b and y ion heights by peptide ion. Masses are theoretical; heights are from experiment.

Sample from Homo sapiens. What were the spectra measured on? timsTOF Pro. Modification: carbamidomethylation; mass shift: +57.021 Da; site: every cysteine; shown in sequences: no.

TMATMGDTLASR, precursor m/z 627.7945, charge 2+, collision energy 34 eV
* 304.133:40 "b3"
* 405.180:38 "b4"
* 446.272:30 "y4"
* 547.320:83 "y5"
* 662.347:28 "y6"
* 708.269:24 "b7"
* 719.368:17 "y7"
* 850.409:100 "y8"
* 951.456:21 "y9"
* 1022.494:43 "y10"

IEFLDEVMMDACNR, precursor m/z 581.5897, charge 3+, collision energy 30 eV
* 243.134:30 "b2"
* 289.162:36 "y2"
* 390.202:32 "b3"
* 449.172:59 "y7++"
* 449.193:59 "y3"
* 503.286:55 "b4"
* 520.230:51 "y4"
* 618.313:32 "b5"
* 635.257:100 "y5"
* 747.356:31 "b6"
* 766.297:30 "y6"
* 846.424:23 "b7"
* 897.338:13 "y7"
* 996.406:9 "y8"

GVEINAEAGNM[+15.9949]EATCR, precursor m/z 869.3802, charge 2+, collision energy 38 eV
* 399.224:70 "b4"
* 513.267:24 "b5"
* 636.277:27 "y5"
* 783.312:59 "y6"
* 784.384:100 "b8"
* 897.355:77 "y7"
* 954.377:39 "y8"
* 1025.414:25 "y9"
* 1154.457:64 "y10"
* 1225.494:54 "y11"
* 1339.536:21 "y12"
* 1452.621:6 "y13"

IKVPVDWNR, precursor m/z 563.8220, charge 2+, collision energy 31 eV
* 242.186:1 "b2"
* 341.255:8 "b3"
* 438.307:6 "b4"
* 475.241:10 "y3"
* 590.268:8 "y4"
* 689.337:11 "y5"
* 786.389:100 "y6"
* 885.458:30 "y7"
* 1013.553:5 "y8"

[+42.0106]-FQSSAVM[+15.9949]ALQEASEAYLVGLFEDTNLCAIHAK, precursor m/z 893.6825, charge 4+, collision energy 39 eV
* 355.209:54 "y3"
* 514.271:61 "y9++"
* 539.330:26 "y5"
* 662.314:40 "b6"
* 699.361:44 "y6"
* 709.840:45 "y12++"
* 766.382:45 "y13++"
* 794.893:100 "y14++"
* 812.445:46 "y7"
* 844.427:38 "y15++"
* 900.969:50 "y16++"
* 926.488:47 "y8"
* 1027.535:37 "y9"
* 1126.057:61 "y20++"
* 1142.562:30 "y10"
* 1271.605:35 "y11"

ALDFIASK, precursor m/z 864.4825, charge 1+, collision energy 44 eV
* 300.155:58 "b3"
* 305.182:85 "y3"
* 418.266:69 "y4"
* 447.224:100 "b4"
* 560.308:91 "b5"
* 565.334:57 "y5"
* 631.345:65 "b6"
* 680.361:49 "y6"
* 718.377:94 "b7"
* 793.445:83 "y7"

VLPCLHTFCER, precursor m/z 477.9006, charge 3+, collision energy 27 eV
* 561.745:100 "y8++"
* 610.271:64 "y9++"
* 611.261:36 "y4"
* 712.308:56 "y5"
* 849.367:45 "y6"
* 1122.482:31 "y8"

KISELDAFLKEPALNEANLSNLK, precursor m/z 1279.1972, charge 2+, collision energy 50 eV
* 461.272:100 "y4"
* 686.372:48 "b6"
* 757.409:57 "b7"
* 759.436:88 "y7"
* 1145.656:81 "b10"
* 1283.695:31 "y12"
* 1540.833:55 "y14"